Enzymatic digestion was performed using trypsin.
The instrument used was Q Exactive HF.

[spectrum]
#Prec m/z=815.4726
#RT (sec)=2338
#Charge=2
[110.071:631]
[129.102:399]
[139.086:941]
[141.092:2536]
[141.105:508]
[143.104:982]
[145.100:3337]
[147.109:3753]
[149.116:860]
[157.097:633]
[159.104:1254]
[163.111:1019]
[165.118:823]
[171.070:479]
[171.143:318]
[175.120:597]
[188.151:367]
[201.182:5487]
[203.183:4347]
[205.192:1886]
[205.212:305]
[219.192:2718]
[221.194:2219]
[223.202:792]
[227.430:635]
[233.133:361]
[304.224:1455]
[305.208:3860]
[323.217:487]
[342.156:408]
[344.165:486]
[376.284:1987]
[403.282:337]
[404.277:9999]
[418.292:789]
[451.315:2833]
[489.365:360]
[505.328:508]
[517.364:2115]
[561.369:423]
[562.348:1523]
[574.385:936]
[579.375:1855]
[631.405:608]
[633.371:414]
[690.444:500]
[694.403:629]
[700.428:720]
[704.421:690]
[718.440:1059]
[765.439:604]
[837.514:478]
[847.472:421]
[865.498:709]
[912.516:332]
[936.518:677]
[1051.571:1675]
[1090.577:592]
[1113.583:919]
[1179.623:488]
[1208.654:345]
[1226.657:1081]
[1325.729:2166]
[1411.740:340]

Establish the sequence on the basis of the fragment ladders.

Precursor at m/z 815.4726 and 2+, hence neutral mass 1628.931 Da.

Take water plus a proton (19.018) as the start and read the y series from the C-terminus:
y1 451.315: +432.297 = K(+304.21)
y2 579.375: +128.060 = Q
y3 694.403: +115.028 = D
y4 765.439: +71.036 = A
y5 912.516: +147.077 = F
y? 1113.583: +201.067 = a gap, perhaps N + S
y? 1226.657: +113.074 = L/I
From the final y ion to the full peptide (MH+): 403.28 = V with the terminal +304.21

b ions: N-terminus first, starting mass one proton (1.007):
b1 404.277: +403.270 = V with the terminal +304.21
b2 517.364: +113.087 = L/I
b3 574.385: +57.021 = G
b4 631.405: +57.020 = G
b5 718.440: +87.035 = S
b6 865.498: +147.058 = F
b? 1051.571: +186.073 = a gap, perhaps W, or A + D, or E + G
b? 1179.623: +128.052 = Q
(MH+ - H2O) less the final b ion: 432.30 = K(+304.21)

Peptide match (itraq8)-VLGGSFADQK(itraq8); calc. mass 1628.935 Da. Note that the steps do not separate L from I.

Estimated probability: 99%
Annotation: 451.315 = y1 | 579.375 = y2 | 694.403 = y3 | 765.439 = y4 | 912.516 = y5 | 1113.583 = y8 | 1226.657 = y9 | 404.277 = b1 | 517.364 = b2 | 574.385 = b3 | 631.405 = b4 | 718.440 = b5 | 865.498 = b6 | 1051.571 = b8 | 1179.623 = b9 | 561.369 = y2-H2O | 562.348 = y2-NH3 | 1208.654 = y9-H2O | 700.428 = b5-H2O | 376.284 = a1 | 489.365 = a2 | 690.444 = a5 | 837.514 = a6